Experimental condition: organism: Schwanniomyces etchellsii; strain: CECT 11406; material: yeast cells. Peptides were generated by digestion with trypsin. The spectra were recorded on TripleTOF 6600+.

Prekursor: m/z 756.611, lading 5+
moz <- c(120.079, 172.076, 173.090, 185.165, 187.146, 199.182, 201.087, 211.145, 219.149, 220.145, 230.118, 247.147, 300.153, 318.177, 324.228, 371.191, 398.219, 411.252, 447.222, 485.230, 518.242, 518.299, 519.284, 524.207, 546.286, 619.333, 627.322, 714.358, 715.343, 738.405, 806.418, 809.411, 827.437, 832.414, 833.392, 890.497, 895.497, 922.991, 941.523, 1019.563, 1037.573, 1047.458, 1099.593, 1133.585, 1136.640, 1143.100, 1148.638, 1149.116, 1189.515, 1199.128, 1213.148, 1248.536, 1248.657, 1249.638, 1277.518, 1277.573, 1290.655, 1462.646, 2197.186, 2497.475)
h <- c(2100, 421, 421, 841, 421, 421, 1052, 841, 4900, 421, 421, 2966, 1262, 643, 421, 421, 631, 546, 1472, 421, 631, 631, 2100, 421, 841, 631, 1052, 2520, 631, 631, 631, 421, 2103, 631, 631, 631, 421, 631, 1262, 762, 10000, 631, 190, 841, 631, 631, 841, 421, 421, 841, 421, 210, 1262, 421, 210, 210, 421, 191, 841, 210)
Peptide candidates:
1. FVAEVANTNPVHEKVTVVGGHSGVTIVPLLSQTNHK | good
Chemical formula: C168H272N48O51
Calculated mass: 3778.0166 Da
Matched intensity: 67%
Order taken from the database: F1-V2, A6-T8, N9-V18, G19-I26, P28-L29, Q32-T33, N34-K36
Annotated peaks: {"Imm-F": 120.08, "internal-AE-CO": 173.09, "internal-AE": 201.09, "internal-PL": 211.15, "a2": 219.15, "b2": 247.15, "internal-VAE": 300.15, "b3": 318.18, "internal-PLL": 324.23, "internal-AEVA": 371.19, "y3": 398.22, "b4": 447.22, "a5": 518.30, "y9^2+": 519.28, "b5": 546.29, "y5": 627.32, "y6": 714.36, "y7-H2O": 809.41, "y7": 827.44, "b8": 832.41, "y18^2+": 922.99, "y9-H2O": 1019.56, "y9": 1037.57, "y10": 1136.64}